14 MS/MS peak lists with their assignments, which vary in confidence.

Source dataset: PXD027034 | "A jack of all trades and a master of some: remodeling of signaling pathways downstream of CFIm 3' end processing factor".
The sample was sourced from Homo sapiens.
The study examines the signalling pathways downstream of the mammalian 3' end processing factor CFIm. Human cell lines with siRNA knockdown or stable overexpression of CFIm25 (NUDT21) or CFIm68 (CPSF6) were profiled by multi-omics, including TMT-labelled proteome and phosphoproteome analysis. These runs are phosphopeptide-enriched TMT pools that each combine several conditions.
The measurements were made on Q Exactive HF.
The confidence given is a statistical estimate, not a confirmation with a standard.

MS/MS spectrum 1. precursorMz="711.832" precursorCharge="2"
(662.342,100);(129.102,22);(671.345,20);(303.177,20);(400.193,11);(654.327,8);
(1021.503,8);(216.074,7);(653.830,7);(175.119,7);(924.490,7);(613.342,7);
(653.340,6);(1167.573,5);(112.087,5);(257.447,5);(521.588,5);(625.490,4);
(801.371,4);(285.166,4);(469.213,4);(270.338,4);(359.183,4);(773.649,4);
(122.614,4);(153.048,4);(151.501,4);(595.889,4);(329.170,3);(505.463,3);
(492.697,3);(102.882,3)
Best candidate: none found
Neutral mass: 1421.649 Da

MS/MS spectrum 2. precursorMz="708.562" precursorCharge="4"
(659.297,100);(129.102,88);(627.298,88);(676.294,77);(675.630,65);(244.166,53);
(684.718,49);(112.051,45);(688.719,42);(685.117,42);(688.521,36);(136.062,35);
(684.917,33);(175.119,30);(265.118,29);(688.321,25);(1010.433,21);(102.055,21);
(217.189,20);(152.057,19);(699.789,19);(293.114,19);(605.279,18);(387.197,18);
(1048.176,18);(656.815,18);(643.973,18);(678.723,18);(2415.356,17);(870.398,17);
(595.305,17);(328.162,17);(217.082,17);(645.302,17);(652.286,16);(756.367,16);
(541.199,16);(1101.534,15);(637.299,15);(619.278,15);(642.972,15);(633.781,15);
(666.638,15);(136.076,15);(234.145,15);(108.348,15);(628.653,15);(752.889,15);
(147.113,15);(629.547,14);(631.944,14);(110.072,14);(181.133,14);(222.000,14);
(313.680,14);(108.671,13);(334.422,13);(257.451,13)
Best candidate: unknown
Neutral mass: 2830.219 Da

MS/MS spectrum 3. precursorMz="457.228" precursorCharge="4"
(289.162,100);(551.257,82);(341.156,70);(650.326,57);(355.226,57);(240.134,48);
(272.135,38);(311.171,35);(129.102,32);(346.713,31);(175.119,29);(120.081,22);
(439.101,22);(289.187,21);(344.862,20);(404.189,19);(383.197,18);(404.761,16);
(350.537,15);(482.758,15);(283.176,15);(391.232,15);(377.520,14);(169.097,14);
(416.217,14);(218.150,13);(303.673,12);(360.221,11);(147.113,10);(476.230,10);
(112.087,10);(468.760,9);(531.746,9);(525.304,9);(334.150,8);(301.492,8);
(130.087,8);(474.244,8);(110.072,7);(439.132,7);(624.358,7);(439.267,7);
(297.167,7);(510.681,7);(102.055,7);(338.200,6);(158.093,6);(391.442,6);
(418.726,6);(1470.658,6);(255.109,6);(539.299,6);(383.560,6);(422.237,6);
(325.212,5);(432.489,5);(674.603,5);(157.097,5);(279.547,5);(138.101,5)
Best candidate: unidentified
Neutral mass: 1824.883 Da

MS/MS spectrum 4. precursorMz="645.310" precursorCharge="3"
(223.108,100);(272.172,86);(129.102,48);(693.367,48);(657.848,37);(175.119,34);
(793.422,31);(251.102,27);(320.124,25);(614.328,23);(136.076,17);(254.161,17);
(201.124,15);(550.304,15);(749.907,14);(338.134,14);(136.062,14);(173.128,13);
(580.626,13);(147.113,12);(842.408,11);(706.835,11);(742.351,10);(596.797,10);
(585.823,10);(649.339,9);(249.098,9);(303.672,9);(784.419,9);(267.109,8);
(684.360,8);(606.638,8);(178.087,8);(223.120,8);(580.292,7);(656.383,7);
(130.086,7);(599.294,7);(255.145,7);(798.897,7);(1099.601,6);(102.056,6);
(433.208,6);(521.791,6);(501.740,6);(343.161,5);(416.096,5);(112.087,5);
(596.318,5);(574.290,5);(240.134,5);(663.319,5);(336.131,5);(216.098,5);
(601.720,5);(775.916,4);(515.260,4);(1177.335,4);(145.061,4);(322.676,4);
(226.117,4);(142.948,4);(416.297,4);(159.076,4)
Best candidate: SYSLASGAGGGGSKGNS[Phospho]LKR 85%; alternatively SYSLASGAGGGGS[Phospho]KGNSLKR 15%
Modified residues: phosphorylation on S17; Share of listed intensity explained: 59%; Neutral mass: 1932.908 Da
Ion assignments for the first candidate:
(223.108,100) "a2+";(272.172,86) "none";(129.102,48) "none";(693.367,48) "y16-H3PO4++";(657.848,37) "y15-H3PO4++";(175.119,34) "y1+";
(793.422,31) "y18-H3PO4++";(251.102,27) "b2+";(320.124,25) "b3-H2O+";(614.328,23) "y14-H3PO4++";(136.076,17) "immonium Y";(254.161,17) "none";
(201.124,15) "internal SL";(550.304,15) "y12-H3PO4++";(749.907,14) "y17-H3PO4++";(338.134,14) "b3+";(136.062,14) "none";(173.128,13) "internal SL-CO";
(580.626,13) "none";(147.113,12) "none";(842.408,11) "y18++";(706.835,11) "y15++";(742.351,10) "y16++";(596.797,10) "none";
(585.823,10) "y13-H3PO4++";(649.339,9) "none";(249.098,9) "none";(303.672,9) "none";(784.419,9) "none";(267.109,8) "none";
(684.360,8) "none";(606.638,8) "none";(178.087,8) "none";(223.120,8) "none";(580.292,7) "none";(656.383,7) "y6-H3PO4+";
(130.086,7) "none";(599.294,7) "y12++";(255.145,7) "none";(798.897,7) "y17++";(1099.601,6) "y12-H3PO4+";(102.056,6) "none";
(433.208,6) "b4-H2O+";(521.791,6) "y11-H3PO4++";(501.740,6) "none";(343.161,5) "none";(416.096,5) "none";(112.087,5) "immonium R-NH3";
(596.318,5) "none";(574.290,5) "none";(240.134,5) "none";(663.319,5) "y14++";(336.131,5) "none";(216.098,5) "internal ASG";
(601.720,5) "none";(775.916,4) "none";(515.260,4) "none";(1177.335,4) "none";(145.061,4) "internal SG";(322.676,4) "none";
(226.117,4) "none";(142.948,4) "none";(416.297,4) "y3+";(159.076,4) "internal AS"

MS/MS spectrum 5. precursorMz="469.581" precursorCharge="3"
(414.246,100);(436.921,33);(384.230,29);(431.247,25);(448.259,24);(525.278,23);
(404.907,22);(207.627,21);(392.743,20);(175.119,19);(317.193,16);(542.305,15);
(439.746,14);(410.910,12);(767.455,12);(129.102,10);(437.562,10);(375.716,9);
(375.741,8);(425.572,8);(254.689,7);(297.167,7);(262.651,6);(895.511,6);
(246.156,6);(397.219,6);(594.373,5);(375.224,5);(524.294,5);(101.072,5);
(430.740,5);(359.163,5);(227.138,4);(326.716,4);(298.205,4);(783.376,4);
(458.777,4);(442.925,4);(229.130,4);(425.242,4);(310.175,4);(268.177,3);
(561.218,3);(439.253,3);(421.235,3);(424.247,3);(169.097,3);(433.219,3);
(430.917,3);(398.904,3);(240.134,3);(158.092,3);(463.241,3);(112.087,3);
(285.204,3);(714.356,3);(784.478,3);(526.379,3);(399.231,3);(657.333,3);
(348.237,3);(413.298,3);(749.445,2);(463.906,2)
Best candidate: KRKLS[Phospho]GDQPAAR 99%
Modified residues: phosphorylation on S5; Share of listed intensity explained: 62%; Neutral mass: 1405.721 Da
Ion assignments:
(414.246,100) "y4+";(436.921,33) "precursor-H3PO4+++";(384.230,29) "b7-H3PO4++";(431.247,25) "none";(448.259,24) "b8-H3PO4++";(525.278,23) "y5-NH3+";
(404.907,22) "none";(207.627,21) "y4++";(392.743,20) "none";(175.119,19) "y1+";(317.193,16) "y3+";(542.305,15) "y5+";
(439.746,14) "none";(410.910,12) "none";(767.455,12) "b7-H3PO4+";(129.102,10) "none";(437.562,10) "none";(375.716,9) "none";
(375.741,8) "none";(425.572,8) "none";(254.689,7) "b4-H2O++";(297.167,7) "none";(262.651,6) "none";(895.511,6) "b8-H3PO4+";
(246.156,6) "y2+";(397.219,6) "y4-NH3+";(594.373,5) "none";(375.224,5) "none";(524.294,5) "none";(101.072,5) "immonium Q";
(430.740,5) "none";(359.163,5) "none";(227.138,4) "none";(326.716,4) "b6-H3PO4++";(298.205,4) "b5-H3PO4++";(783.376,4) "y8-H3PO4+";
(458.777,4) "none";(442.925,4) "none";(229.130,4) "y2-NH3+";(425.242,4) "none";(310.175,4) "none";(268.177,3) "b2-NH3+";
(561.218,3) "none";(439.253,3) "none";(421.235,3) "none";(424.247,3) "none";(169.097,3) "internal PA";(433.219,3) "b7++";
(430.917,3) "none";(398.904,3) "none";(240.134,3) "internal PAA";(158.092,3) "y1-NH3+";(463.241,3) "none";(112.087,3) "immonium R-NH3";
(285.204,3) "b2+";(714.356,3) "y7+";(784.478,3) "none";(526.379,3) "b4+";(399.231,3) "none";(657.333,3) "y6+";
(348.237,3) "none";(413.298,3) "b3+";(749.445,2) "none";(463.906,2) "precursor-NH3+++"

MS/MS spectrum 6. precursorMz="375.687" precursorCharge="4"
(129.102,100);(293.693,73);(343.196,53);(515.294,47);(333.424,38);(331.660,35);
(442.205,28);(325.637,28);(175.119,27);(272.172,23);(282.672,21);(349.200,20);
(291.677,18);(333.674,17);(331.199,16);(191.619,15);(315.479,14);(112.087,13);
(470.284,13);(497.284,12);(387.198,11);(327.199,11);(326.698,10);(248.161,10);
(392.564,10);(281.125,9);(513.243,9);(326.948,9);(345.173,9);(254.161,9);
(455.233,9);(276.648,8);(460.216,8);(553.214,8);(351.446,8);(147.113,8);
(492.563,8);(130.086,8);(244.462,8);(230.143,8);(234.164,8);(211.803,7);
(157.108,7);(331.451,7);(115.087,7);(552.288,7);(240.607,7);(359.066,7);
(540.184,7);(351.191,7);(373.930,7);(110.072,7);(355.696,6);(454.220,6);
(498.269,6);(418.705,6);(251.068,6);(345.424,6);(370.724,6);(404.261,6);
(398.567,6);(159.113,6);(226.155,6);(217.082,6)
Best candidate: unknown
Neutral mass: 1498.719 Da

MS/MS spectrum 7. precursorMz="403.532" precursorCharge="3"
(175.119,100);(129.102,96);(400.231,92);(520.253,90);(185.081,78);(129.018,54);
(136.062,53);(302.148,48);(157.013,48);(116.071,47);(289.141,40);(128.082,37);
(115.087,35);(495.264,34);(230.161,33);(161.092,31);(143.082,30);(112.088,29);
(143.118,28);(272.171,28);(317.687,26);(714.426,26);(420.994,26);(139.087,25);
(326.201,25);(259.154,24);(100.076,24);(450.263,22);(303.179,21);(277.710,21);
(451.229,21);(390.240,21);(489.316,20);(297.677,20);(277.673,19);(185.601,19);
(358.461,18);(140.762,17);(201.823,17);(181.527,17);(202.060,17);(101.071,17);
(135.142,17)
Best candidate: no reliable match
Neutral mass: 1207.574 Da

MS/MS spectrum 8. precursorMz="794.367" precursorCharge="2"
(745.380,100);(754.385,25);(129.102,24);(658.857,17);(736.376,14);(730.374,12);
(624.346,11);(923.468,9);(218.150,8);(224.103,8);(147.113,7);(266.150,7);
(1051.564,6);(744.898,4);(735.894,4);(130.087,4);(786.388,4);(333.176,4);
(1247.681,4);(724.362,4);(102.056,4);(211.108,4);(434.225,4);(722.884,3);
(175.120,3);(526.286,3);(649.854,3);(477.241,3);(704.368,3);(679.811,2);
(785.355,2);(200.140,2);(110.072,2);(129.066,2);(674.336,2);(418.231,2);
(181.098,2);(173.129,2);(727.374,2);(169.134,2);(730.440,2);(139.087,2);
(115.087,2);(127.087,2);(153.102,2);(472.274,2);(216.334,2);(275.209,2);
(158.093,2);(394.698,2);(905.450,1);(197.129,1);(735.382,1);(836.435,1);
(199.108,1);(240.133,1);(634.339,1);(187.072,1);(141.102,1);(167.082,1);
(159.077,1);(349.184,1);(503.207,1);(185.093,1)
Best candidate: no peptide assigned
Neutral mass: 1586.719 Da

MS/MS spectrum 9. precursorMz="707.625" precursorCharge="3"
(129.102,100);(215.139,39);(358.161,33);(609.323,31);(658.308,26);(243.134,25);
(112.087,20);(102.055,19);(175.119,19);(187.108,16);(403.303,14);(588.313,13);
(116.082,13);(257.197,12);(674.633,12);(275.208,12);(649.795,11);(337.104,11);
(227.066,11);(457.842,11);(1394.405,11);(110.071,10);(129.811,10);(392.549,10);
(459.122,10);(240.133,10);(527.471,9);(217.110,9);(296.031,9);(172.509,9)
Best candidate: no confident match
Neutral mass: 2119.853 Da

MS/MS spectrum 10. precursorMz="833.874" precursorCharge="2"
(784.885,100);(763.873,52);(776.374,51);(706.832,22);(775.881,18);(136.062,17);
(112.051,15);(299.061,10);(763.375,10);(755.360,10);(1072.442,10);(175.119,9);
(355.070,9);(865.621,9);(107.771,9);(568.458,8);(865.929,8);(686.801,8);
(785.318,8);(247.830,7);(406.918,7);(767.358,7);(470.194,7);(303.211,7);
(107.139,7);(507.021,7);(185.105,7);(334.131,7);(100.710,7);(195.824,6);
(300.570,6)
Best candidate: not identified
Neutral mass: 1665.733 Da

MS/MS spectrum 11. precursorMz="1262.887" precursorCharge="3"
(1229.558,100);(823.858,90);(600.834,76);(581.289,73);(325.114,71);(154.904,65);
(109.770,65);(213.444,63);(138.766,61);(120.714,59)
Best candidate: none found
Neutral mass: 3785.639 Da

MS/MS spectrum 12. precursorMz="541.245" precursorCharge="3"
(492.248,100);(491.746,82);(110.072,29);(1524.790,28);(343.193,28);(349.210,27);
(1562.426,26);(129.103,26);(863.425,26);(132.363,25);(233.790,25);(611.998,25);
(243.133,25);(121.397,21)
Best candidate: no confident match
Neutral mass: 1620.713 Da

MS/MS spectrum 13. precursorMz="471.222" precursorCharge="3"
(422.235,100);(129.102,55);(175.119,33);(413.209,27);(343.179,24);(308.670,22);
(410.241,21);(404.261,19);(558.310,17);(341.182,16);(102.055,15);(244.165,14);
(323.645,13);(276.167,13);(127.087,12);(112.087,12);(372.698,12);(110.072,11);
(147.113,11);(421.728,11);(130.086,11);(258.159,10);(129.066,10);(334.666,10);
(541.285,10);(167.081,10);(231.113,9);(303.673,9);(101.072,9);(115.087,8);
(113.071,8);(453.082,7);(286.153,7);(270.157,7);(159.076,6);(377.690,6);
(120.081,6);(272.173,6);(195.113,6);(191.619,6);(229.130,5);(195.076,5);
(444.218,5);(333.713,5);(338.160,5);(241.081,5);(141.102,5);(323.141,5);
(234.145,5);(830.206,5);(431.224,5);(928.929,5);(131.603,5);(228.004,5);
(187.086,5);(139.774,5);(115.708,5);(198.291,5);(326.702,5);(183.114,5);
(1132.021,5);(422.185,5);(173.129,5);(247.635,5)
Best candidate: no reliable match
Neutral mass: 1410.644 Da

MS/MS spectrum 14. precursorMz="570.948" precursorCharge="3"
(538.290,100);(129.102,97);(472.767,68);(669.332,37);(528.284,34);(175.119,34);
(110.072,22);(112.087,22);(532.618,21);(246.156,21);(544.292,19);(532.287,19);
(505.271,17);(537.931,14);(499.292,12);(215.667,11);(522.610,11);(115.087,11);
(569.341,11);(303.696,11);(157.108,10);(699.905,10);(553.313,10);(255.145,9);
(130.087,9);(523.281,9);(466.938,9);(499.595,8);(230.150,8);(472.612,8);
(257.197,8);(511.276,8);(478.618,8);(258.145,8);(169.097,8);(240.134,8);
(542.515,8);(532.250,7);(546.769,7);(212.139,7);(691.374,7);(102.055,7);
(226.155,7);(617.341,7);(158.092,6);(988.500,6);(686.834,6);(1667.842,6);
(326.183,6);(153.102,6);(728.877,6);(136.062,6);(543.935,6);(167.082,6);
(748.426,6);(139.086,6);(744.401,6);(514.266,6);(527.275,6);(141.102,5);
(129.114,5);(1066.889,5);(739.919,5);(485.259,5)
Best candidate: unidentified
Neutral mass: 1709.822 Da